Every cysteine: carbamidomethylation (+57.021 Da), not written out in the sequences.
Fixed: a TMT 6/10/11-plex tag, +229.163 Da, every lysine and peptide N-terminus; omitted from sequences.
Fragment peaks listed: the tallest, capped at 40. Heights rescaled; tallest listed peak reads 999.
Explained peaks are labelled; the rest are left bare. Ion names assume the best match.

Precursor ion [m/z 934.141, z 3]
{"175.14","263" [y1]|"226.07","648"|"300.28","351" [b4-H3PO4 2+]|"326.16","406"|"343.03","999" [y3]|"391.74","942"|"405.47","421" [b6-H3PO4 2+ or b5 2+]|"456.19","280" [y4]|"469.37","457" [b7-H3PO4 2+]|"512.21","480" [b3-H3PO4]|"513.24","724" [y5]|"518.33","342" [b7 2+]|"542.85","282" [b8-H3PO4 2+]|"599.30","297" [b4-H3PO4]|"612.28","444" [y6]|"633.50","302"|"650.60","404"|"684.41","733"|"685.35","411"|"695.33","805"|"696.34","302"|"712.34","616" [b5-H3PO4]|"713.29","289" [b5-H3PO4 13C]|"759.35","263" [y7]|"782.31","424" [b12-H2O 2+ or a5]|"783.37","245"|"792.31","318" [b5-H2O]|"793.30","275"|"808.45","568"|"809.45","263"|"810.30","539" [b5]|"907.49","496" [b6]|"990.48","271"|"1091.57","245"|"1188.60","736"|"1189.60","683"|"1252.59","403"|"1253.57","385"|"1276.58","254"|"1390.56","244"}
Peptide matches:
  RGS(ph)SIPQFTNSPTM(ox)VIM(ox)VGLPAR, moderate, 65%
  RGSS(ph)IPQFTNSPTM(ox)VIM(ox)VGLPAR, very low, 30%
Protein match: 6-phosphofructo-2-kinase/fructose-2,6-bisphosphatase 1 (PFKFB1, P16118)
Residues: 31-53
Precursor neutral mass: 2799.401 Da

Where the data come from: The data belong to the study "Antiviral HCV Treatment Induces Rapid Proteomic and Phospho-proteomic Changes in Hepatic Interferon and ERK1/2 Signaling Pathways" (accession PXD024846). The sample originates from Homo sapiens. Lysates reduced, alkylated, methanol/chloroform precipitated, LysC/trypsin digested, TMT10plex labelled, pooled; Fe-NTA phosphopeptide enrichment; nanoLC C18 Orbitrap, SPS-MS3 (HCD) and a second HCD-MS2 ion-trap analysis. Acquisition instrument: Orbitrap Fusion. Fragment m/z values are accurate only to about 0.5.